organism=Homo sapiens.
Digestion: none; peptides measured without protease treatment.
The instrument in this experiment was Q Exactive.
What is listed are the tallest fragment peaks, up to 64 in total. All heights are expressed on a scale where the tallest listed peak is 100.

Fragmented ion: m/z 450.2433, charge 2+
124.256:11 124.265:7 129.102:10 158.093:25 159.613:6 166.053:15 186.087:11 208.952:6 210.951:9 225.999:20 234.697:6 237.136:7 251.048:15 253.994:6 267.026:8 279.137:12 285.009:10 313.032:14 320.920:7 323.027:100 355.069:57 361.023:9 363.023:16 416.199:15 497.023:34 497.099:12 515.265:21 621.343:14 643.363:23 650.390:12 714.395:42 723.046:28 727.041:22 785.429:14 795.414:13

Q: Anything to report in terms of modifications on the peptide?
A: Yes, the peptide carries oxidation on M8.

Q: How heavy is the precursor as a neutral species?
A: 898.472 Da, obtained as 2 × (m/z − 1.00728).

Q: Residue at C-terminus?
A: Methionine (M).

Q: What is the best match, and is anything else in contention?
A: NAAKVHLM(ox) - near certain

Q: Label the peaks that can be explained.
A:
a2	158.09
y1	166.05
b2	186.09
y2	279.14
y3	416.20
y4	515.27
b6	621.34
y5	643.36
y6	714.40
y7	785.43

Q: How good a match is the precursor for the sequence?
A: m/z (calc) = 450.2420; error = +2.9 ppm.

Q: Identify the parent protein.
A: Pre-mRNA-splicing factor ATP-dependent RNA helicase PRP16 (DHX38, Q92620), residues 401 to 408.